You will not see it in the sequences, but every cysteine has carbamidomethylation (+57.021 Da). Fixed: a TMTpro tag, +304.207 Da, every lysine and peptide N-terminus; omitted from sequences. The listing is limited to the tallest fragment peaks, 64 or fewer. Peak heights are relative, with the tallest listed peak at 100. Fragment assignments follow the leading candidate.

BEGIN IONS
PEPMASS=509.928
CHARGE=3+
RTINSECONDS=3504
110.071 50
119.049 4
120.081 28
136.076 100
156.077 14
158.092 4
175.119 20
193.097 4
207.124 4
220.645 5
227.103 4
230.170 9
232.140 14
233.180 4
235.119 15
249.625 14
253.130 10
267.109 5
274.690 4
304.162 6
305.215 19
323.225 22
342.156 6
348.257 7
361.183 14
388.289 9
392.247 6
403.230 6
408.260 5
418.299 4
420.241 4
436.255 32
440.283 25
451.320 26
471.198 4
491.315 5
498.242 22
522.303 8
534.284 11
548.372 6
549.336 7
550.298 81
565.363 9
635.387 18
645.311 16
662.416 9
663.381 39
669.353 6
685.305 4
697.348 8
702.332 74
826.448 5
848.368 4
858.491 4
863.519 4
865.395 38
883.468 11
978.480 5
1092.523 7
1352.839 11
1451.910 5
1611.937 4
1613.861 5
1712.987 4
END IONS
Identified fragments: 110.07 = imm(H), 120.08 = imm(F), 136.08 = imm(Y), 158.09 = y1-NH3, 175.12 = y1, 232.14 = y2, 249.63 = y4++, 267.11 = internal HE, 305.22 = whole tag, 342.16 = internal GFH, 361.18 = y3, 408.26 = a1, 436.26 = b1, 471.20 = internal GFHE, 498.24 = y4, 522.30 = a2, 550.30 = b2, 635.39 = a3, 645.31 = y5, 663.38 = b3, 685.31 = y6-NH3, 702.33 = y6, 826.45 = b4, 848.37 = y7-NH3, 865.40 = y7, 883.47 = b5, 978.48 = y8, 1092.52 = y9
Putative peptide: MNLYGFHEGR
Confidence: 99%
Modified residues: only the fixed ones
Chemical formula: C62[13C]7H103N17[15N]2O18S
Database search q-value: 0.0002

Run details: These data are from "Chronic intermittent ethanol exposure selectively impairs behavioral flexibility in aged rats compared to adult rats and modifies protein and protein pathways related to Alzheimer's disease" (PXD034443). Organism of origin: Rattus norvegicus. Sample details: material: hippocampus; time: young adult (8 weeks old at start); tmt mix: ethanol gavage and water gavage rats; fraction: 8. enzyme=trypsin. Spectrometer: Q Exactive HF.